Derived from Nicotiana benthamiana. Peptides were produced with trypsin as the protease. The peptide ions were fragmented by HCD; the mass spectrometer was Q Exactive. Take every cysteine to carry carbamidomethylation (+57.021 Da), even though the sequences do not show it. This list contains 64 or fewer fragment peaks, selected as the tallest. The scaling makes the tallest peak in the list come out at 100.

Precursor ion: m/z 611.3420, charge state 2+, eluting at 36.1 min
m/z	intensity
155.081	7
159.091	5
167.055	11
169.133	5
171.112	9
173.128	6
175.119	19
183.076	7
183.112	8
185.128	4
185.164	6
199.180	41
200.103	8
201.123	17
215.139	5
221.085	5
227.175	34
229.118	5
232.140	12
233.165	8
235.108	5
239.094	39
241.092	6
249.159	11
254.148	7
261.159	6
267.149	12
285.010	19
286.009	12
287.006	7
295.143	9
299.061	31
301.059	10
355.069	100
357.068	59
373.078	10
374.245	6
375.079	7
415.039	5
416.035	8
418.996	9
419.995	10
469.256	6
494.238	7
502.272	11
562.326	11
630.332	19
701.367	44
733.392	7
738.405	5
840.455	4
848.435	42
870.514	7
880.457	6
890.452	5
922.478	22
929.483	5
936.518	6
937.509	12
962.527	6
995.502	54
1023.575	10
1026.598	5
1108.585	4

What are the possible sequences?
1) LLFFAQQAQR 99%

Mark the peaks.
175.12 → y1 +R
502.27 → y4 +QAQ
630.33 → y5 +Q
701.37 → y6 +A
848.44 → y7 +F
995.50 → y8 +F
1108.59 → y9 +L
227.18 → b2 +LL
374.25 → b3 +F
199.18 → a2
494.24 → int FFAQ

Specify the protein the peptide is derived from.
Magnesium-chelatase subunit ChlD, chloroplastic (CHLD, O24133, Nicotiana tabacum), residues 468 to 477; it is shared, with other genes numbering 4.

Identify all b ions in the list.
b2 and b3.

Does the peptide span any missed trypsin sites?
No missed cleavages.

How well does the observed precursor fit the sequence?
m/z calculated: 611.3406. Resulting error: +2.3 ppm.